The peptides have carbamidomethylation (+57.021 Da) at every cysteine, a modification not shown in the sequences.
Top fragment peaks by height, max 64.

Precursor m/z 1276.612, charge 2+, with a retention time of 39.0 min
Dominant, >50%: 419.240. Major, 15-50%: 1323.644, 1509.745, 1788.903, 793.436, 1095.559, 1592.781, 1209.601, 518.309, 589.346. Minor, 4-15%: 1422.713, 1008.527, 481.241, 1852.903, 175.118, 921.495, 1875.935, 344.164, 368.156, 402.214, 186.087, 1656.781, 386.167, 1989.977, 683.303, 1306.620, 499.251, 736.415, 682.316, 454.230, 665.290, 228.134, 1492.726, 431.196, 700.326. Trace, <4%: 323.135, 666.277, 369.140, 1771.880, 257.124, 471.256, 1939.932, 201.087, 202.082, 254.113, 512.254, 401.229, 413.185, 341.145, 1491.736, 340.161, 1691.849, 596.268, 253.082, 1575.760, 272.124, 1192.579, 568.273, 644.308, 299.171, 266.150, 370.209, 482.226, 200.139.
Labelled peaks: 175.118 is y1 +R, 419.240 is y3 +PF, 518.309 is y4 +V, 589.346 is y5 +A, 736.415 is y6 +F, 793.436 is y7 +G, 921.495 is y8 +Q, 1008.527 is y9 +S, 1095.559 is y10 +S, 1209.601 is y11 +N, 1323.644 is y12 +N, 1422.713 is y13 +V, 1509.745 is y14 +S, 1656.781 is y15 +M[Oxidation], 1852.903 is y17 +PV, 1939.932 is y18 +S, 201.087 is b2 +EA, 272.124 is b3 +A, 386.167 is b4 +N, 499.251 is b5 +L, 700.326 is b7 +NS, 401.229 is y3-H2O, 402.214 is y3-NH3, 1192.579 is y11-NH3, 1306.620 is y12-NH3, 1491.736 is y14-H2O, 1492.726 is y14-NH3, 1592.781 is y15-CH4SO, 1691.849 is y16-CH4SO, 1788.903 is y17-CH4SO, 1875.935 is y18-CH4SO, 1989.977 is y19-CH4SO, 254.113 is b3-H2O, 368.156 is b4-H2O, 369.140 is b4-NH3, 481.241 is b5-H2O, 482.226 is b5-NH3, 596.268 is b6-NH3, 682.316 is b7-H2O, 683.303 is b7-NH3, 471.256 is a5, 186.087 is internal AN, 200.139 is internal NL-CO, 202.082 is internal NS, 228.134 is internal NL, 257.124 is internal AAN, 299.171 is internal ANL, 344.164 is internal PVM[Oxidation], 370.209 is internal AANL, 431.196 is internal SPVM[Oxidation], 644.308 is internal PVM[Oxidation]SVN
Candidate: EAANLNSPVM[Oxidation]SVNNSSQGFAVPFR (confidence 0.99)
Mods: oxidation on M10
Elemental formula: C109H170N32O37S
Theoretical neutral mass: 2551.2125 Da
Intensity explained: 93%
Bond coverage: 20 of 23
Species: Flavobacterium johnsoniae
Precursor neutral mass: 2551.209 Da
Residues whose order the peaks leave open: E1-A2, P8-V9, P22-F23

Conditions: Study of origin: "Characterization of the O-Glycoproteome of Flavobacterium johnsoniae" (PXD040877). Taxon: Flavobacterium johnsoniae UW101. Conditions of this sample: strain: UW101; extract: SDS-PAGE gel bands, trypsin digest. Protein digestion was performed with trypsin. The experiment used Orbitrap Fusion Lumos as its mass spectrometer.